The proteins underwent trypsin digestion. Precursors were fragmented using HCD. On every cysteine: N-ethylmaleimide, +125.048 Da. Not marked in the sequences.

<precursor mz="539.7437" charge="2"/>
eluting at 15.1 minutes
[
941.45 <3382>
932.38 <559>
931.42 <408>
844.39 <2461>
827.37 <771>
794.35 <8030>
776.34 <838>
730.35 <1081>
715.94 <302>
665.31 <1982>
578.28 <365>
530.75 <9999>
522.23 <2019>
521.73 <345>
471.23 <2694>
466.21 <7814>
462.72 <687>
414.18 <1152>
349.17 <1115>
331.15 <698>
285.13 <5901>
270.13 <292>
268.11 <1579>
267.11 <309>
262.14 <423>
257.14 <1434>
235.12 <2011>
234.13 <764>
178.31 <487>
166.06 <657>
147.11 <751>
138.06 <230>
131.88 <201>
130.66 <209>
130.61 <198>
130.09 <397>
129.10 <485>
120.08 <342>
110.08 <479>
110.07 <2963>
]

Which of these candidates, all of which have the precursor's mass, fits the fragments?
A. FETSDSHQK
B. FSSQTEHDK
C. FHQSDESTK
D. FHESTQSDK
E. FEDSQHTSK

D. b and y ions matched in the spectrum: 4 for A, 6 for B, 6 for C, 11 for D and 4 for E.

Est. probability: 0.99
Fragment ions: 110.07 is imm. H, 120.08 is imm. F, 129.10 is y1-18, 130.09 is y1-17, 147.11 is y1, 257.14 is a2, 262.14 is y2, 267.11 is int(HE), 285.13 is b2, 349.17 is y3, 414.18 is b3, 466.21 is y8^2, 578.28 is y5, 665.31 is y6, 776.34 is y7-18, 794.35 is y7, 931.42 is y8, 932.38 is b8